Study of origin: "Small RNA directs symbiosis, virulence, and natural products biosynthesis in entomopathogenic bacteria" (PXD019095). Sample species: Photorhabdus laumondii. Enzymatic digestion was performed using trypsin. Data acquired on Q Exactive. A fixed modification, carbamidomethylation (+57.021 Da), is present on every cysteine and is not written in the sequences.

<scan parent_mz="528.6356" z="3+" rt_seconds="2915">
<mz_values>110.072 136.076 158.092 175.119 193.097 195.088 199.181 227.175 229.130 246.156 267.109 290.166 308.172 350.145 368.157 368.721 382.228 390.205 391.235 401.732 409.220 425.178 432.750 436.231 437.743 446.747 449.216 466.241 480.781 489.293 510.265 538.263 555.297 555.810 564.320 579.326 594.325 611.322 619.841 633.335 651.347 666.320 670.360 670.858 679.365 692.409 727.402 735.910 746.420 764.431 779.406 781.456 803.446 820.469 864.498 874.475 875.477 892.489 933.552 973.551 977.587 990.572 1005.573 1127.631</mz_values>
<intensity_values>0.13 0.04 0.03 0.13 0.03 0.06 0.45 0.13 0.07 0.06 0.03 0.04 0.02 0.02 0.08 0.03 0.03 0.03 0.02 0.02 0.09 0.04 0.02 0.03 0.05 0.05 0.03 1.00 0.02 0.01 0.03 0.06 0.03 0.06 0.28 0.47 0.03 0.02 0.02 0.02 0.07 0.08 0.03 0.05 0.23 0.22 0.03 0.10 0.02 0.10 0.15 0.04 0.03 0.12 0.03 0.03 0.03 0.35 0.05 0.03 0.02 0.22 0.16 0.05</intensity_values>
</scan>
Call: LLTEHGLQLLGYAR
Chance of being right: 99%
Could also be: none close
Chemical formula: C72H118N20O20
Calculated mass: 1582.8831 Da
Intensity explained: 89%
Bonds covered: 12 of 13
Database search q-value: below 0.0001
Organism: Photorhabdus laumondii
Observed mass: 1582.885 Da
Stretches of unproven order: T3-E4
Peak annotations: {"466.241": "y4", "579.326": "y5", "199.181": "a2", "892.489": "b8", "564.320": "y10²⁺", "679.365": "y12²⁺", "692.409": "y6", "990.572": "y9", "1005.573": "b9", "110.072": "imm. H", "175.119": "y1", "227.175": "b2", "820.469": "y7", "764.431": "b7", "735.910": "y13²⁺", "409.220": "y3", "368.157": "internal TEH", "229.130": "y2-NH3", "651.347": "b6", "555.810": "y10-NH3²⁺", "195.088": "internal HG", "246.156": "y2", "446.747": "b8²⁺", "933.552": "y8", "437.743": "b8-H2O²⁺", "670.858": "y12-NH3²⁺", "1127.631": "y10", "136.076": "imm. Y", "290.166": "y5²⁺", "425.178": "internal TEHG", "973.551": "y9-NH3", "803.446": "y7-NH3", "449.216": "y4-NH3", "267.109": "internal EH", "875.477": "b8-H2O+i", "874.475": "b8-H2O", "436.231": "internal HGLQ", "594.325": "b5", "158.092": "y1-NH3", "864.498": "a8", "670.360": "y12-H2O²⁺", "746.420": "b7-H2O", "350.145": "internal TEH-H2O", "977.587": "a9", "308.172": "internal HGL", "633.335": "b6-H2O", "619.841": "y11-H2O²⁺"}